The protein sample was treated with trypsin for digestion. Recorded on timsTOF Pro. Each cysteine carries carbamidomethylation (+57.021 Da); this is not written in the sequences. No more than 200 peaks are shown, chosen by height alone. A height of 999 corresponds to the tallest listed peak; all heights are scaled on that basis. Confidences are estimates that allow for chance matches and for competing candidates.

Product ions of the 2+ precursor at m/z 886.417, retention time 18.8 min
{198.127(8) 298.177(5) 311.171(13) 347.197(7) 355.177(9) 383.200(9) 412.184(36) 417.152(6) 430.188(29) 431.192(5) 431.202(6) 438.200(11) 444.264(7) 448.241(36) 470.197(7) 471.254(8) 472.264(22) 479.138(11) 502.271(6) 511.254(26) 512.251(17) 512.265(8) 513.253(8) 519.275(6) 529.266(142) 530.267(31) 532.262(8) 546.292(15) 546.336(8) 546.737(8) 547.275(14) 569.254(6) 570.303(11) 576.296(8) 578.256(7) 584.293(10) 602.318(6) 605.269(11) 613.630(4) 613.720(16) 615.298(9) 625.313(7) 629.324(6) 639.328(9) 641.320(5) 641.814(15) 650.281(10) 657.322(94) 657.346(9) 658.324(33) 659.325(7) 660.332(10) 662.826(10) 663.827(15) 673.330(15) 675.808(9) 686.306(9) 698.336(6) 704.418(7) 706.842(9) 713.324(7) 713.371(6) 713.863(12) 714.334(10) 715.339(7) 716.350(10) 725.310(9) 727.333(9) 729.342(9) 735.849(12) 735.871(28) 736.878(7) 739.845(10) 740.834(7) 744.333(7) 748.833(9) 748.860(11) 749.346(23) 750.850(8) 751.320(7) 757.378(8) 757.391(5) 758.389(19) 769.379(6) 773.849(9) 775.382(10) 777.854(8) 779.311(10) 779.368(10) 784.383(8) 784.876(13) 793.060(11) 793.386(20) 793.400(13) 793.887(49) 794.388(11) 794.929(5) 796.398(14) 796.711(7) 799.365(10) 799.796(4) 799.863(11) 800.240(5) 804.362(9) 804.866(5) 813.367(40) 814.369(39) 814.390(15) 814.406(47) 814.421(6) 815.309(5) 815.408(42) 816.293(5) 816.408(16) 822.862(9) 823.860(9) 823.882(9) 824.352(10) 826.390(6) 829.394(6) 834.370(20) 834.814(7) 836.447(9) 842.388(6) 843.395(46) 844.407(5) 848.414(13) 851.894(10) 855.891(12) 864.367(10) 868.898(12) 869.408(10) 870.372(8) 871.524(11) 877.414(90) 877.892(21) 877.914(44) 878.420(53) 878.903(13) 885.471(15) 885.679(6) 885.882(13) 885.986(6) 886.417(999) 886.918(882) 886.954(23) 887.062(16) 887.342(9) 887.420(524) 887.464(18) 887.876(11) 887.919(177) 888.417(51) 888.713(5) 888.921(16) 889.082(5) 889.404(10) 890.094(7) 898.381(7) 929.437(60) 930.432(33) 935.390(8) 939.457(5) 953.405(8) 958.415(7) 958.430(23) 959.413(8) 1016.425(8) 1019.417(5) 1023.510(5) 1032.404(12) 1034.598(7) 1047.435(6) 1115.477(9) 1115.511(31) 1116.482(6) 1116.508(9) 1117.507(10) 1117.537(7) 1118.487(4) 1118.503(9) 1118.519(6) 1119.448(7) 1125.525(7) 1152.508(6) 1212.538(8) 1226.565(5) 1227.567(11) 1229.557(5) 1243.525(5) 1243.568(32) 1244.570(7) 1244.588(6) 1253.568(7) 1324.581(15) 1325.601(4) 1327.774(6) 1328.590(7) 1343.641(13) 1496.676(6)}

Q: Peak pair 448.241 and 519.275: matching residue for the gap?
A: For a gap of 71.034, the match is alanine (A), with residue mass 71.037.

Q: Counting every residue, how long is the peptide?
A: 16 residues long.

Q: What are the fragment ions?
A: [(347.20, "y3"), (448.24, "y4"), (519.28, "y5"), (757.38, "y7"), (814.41, "y8"), (929.44, "y9"), (1115.51, "y10"), (1243.57, "y11"), (735.87, "y13++"), (793.39, "y14++"), (430.19, "b4"), (529.27, "b5"), (657.32, "b6"), (843.40, "b7"), (958.43, "b8"), (1152.51, "b10"), (1253.57, "b11"), (1324.58, "b12"), (713.32, "b13++"), (1496.68, "b14"), (748.83, "b14++"), (813.37, "b15++"), (602.32, "y6-H2O"), (796.40, "y8-H2O"), (1226.57, "y11-NH3"), (1325.60, "y12-NH3"), (662.83, "y12-H2O++"), (784.38, "y14-H2O++"), (784.88, "y14-NH3++"), (842.39, "y15-NH3++"), (412.18, "b4-H2O"), (511.25, "b5-H2O"), (826.39, "b7-NH3"), (739.85, "b14-H2O++"), (804.36, "b15-H2O++"), (629.32, "a6"), (815.41, "a7"), (930.43, "a8"), (877.41, "prec-H2O++"), (877.89, "prec-NH3++"), (886.42, "prec++"), (471.25, "int DKVQ"), (431.19, "b4 isotope"), (530.27, "b5 isotope"), (658.32, "b6 isotope"), (659.33, "b6 2nd isotope"), (804.87, "b15-H2O++ isotope"), (816.41, "a7 isotope"), (877.91, "prec-H2O++ isotope"), (878.42, "prec-H2O++ 2nd isotope"), (886.92, "prec++ isotope"), (1116.51, "y10 isotope"), (1117.51, "y10 2nd isotope"), (1118.50, "y10 3rd isotope"), (1244.57, "y11 isotope")]

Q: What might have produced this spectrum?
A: ADDKVQWDGHTATAEK
ID confidence: almost certain